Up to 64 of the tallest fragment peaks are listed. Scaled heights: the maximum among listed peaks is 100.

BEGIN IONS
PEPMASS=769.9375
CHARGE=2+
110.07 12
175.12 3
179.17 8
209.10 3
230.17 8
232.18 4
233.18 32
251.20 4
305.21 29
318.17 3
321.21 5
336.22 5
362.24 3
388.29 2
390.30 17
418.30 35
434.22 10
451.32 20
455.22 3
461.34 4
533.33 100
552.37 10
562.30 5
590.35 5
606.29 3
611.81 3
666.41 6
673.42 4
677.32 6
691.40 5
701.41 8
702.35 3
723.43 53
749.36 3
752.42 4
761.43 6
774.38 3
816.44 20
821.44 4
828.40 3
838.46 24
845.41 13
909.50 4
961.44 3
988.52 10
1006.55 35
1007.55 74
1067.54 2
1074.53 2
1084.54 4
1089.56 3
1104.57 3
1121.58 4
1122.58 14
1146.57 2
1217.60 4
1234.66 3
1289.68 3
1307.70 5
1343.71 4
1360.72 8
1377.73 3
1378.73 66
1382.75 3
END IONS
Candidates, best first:
1. [+304.2071]-IDPAN[+0.9840]GNTK[+304.2071] (confidence 0.99)
Molecular formula: C54[13C]14H113N13[15N]4O22
Mass error: +0.5 ppm
Matched intensity: 49%
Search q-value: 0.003
Measured neutral mass: 1537.860 Da
Assignments: {"305.21": "cleaved tag", "390.30": "a_1", "418.30": "b_1", "451.32": "y_1", "533.33": "b_2", "552.37": "y_2", "666.41": "y_3", "673.42": "a_4", "701.41": "b_4", "723.43": "y_4", "816.44": "b_5", "821.44": "y_5-NH3", "838.46": "y_5", "909.50": "y_6", "1006.55": "y_7", "1121.58": "y_8"}

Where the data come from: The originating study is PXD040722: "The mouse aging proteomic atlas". The origin of the sample is Mus musculus. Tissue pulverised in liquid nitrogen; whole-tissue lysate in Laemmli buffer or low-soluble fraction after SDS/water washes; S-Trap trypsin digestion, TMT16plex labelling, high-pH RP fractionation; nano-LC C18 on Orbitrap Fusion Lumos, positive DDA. The sample: strain: C57BL/6J; genotype: wild type; mixed in run: ages 6, 15, 24 and 30 months. Proteins were cut into peptides with trypsin. Mass spectrometer used: Orbitrap Fusion Lumos.